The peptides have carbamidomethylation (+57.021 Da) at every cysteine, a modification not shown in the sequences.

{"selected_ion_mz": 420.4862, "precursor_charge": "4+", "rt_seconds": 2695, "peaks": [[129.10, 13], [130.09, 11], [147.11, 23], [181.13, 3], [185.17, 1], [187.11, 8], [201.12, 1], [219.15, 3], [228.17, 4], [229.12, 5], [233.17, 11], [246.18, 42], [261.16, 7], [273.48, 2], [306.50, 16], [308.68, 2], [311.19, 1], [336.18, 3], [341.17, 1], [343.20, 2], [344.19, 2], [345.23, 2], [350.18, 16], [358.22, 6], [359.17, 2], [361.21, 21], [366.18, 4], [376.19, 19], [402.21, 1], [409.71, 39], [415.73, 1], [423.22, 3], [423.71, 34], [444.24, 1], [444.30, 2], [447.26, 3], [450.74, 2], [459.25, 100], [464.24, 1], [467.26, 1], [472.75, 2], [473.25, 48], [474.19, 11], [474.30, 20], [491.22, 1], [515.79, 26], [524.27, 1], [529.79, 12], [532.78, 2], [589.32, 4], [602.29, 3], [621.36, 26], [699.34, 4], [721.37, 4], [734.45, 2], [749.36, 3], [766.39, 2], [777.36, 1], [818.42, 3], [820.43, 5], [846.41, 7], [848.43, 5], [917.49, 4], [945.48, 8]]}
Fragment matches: 147.11 y1 +K; 246.18 y2 +V; 361.21 y3 +D; 474.30 y4 +I; 261.16 b2 +FI; 129.10 y1-H2O; 130.09 y1-NH3; 228.17 y2-H2O; 343.20 y3-H2O; 344.19 y3-NH3; 233.17 a2
Matches:
#1 FIP[Oxidation]RENGVYLIDVK (very low, 35%)
#2 something unlisted (moderate, 65%)
Observed mass: 1677.916 Da

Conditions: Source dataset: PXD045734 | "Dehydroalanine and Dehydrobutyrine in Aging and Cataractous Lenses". The sample was obtained from Homo sapiens. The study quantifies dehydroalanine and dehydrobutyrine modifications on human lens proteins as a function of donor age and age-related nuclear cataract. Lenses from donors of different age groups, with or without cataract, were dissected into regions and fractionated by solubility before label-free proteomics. Sample details: material: lens fiber cells; extract: urea-insoluble fraction; lens region: inner nucleus. Proteins were digested with trypsin. Peptides were fragmented with HCD and the spectra were recorded on Q Exactive.